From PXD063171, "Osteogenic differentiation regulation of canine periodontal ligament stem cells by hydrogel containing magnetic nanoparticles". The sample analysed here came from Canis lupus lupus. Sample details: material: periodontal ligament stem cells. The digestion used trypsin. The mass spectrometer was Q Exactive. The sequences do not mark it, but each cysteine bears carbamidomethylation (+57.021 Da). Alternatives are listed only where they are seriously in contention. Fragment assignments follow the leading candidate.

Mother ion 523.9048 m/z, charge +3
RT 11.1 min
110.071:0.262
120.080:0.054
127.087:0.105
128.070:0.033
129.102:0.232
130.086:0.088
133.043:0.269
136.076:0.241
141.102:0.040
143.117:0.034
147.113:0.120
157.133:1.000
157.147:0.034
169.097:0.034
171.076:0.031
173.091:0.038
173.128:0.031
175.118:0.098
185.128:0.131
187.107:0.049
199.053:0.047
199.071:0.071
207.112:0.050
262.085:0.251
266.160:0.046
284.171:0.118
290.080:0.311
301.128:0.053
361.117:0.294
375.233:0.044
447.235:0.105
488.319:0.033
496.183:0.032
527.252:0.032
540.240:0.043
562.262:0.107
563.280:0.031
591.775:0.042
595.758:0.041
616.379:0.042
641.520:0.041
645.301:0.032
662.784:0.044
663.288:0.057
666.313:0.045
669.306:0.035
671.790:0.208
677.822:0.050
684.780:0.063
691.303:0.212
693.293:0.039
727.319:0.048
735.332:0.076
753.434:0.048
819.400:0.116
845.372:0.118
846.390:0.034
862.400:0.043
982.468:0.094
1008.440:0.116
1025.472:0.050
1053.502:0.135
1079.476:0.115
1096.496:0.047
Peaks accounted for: 147.113 [y1 +K] | 284.171 [y2 +H] | 447.235 [y3 +Y] | 562.262 [y4 +D] | 691.303 [y5 +E] | 819.400 [y6 +K] | 982.468 [y7 +Y] | 1053.502 [y8 +A] | 527.252 [y8++] | 591.775 [y9++ +E] | 671.790 [y10++ +C] | 1008.440 [b8] | 129.102 [y1-H2O] | 130.086 [y1-NH3] | 266.160 [y2-H2O] | 662.784 [y10-H2O++] | 361.117 [internal CEA] | 110.071 [imm H] | 133.043 [imm C(cam)] | 136.076 [imm Y] | 663.288 [y10-H2O++ 13C]
Putative peptide: [Carbamyl]-AICEAYKEDYHK, probability 0.65; alternatively AICEAYK[Carbamyl]EDYHK, probability 0.15; alternatively other, probability 0.20
The peaks do not settle the modification site.
Observed mass: 1568.693 Da